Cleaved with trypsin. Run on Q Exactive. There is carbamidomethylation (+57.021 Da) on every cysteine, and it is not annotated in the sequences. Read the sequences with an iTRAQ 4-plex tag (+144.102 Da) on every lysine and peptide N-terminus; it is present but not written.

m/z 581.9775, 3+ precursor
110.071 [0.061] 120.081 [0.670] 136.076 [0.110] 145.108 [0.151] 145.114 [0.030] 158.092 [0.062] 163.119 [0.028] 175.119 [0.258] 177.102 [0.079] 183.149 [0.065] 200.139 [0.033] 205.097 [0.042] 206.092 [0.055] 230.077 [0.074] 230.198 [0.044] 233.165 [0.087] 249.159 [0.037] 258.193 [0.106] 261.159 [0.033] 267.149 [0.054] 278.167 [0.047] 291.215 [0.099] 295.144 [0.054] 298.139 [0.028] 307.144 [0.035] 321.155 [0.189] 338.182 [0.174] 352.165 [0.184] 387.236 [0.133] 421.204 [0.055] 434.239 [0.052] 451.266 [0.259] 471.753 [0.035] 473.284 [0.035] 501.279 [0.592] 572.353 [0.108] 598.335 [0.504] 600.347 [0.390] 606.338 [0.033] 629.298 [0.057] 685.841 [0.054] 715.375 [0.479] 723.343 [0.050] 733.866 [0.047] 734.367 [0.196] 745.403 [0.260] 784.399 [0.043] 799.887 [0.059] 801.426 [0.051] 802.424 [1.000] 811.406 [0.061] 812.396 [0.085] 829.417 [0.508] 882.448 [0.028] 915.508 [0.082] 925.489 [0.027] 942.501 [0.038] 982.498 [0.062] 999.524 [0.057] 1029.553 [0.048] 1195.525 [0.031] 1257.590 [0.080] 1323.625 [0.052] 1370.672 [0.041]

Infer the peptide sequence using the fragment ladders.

The precursor is at m/z 581.9775, its charge is 3+, and its neutral mass is 1742.911 Da.

y fragments, read from the C-terminus, starting with one water and one proton (19.018):
y1 175.119: +156.101 = R
y2 338.182: +163.063 = Y
y3 451.266: +113.084 = L/I
y4 598.335: +147.069 = F
y5 745.403: +147.068 = F
y6 802.424: +57.021 = G
y7 915.508: +113.084 = L/I
y8 1029.553: +114.045 = N
MH+ minus the last y ion: 714.36 = an unresolved gap

Stepping through the b ions from the N-terminus, beginning from a proton (1.007):
b1 258.193: +257.186 = L/I with the terminal +144.10
b2 387.236: +129.043 = E
b3 501.279: +114.043 = N
b4 600.347: +99.068 = V
b5 715.375: +115.028 = D
b6 829.417: +114.042 = N
b7 942.501: +113.084 = L/I
b8 999.524: +57.023 = G

Answer: the peptide is IENVDNLGFFIYR, with calculated mass 1742.911 Da. Telling L from I takes more than these masses.

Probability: 99%
Peak annotations:
| m/z | ion |
|---|---|
| 120.081 | imm F |
| 136.076 | imm Y |
| 145.108 | whole tag |
| 158.092 | y1-NH3 |
| 175.119 | y1 |
| 177.102 | internal-GF-CO |
| 205.097 | internal-GF |
| 230.077 | internal-DN |
| 230.198 | a1 |
| 233.165 | internal-FI-CO |
| 258.193 | b1 |
| 261.159 | internal-FI |
| 267.149 | internal-FF-CO |
| 295.144 | internal-FF |
| 321.155 | y2-NH3 |
| 338.182 | y2 |
| 352.165 | internal-GFF |
| 387.236 | b2 |
| 434.239 | y3-NH3 |
| 451.266 | y3 |
| 473.284 | a3 |
| 501.279 | b3 |
| 572.353 | a4 |
| 598.335 | y4 |
| 600.347 | b4 |
| 715.375 | b5 |
| 745.403 | y5 |
| 801.426 | a6 |
| 802.424 | y6 |
| 811.406 | b6-H2O |
| 812.396 | b6-NH3 |
| 829.417 | b6 |
| 915.508 | y7 |
| 942.501 | b7 |
| 982.498 | b8-NH3 |
| 999.524 | b8 |
| 1029.553 | y8 |